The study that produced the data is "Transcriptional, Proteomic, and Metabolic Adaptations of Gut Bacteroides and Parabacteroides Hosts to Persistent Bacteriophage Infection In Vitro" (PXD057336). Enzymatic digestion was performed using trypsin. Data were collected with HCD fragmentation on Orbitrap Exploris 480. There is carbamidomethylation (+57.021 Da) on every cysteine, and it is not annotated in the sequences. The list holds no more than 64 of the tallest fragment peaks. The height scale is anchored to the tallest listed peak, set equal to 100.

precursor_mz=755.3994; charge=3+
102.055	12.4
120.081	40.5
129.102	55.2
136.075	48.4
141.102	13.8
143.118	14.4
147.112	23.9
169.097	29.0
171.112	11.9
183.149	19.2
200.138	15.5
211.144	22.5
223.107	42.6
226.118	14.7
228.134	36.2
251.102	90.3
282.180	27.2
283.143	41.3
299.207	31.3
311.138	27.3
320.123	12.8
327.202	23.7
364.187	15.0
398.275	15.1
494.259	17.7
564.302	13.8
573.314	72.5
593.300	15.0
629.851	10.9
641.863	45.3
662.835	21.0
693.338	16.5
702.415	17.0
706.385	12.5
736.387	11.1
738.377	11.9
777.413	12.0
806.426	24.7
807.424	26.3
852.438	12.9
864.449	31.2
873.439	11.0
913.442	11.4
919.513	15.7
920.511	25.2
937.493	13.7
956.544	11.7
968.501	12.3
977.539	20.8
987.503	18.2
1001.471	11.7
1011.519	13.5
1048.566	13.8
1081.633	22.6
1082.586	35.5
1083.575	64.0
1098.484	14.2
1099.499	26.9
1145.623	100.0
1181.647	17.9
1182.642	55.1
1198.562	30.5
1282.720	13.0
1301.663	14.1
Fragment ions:
102.055 → imm E
129.102 → y1-H2O+
136.075 → imm Y
147.112 → y1+
494.259 → y10++
736.387 → b14-H2O++
873.439 → y9-NH3+
956.544 → b9+
968.501 → y19++
987.503 → y10+
Ranking: {"KISNIEISAYASPDGGVSLNTK": "tentative, 60%"}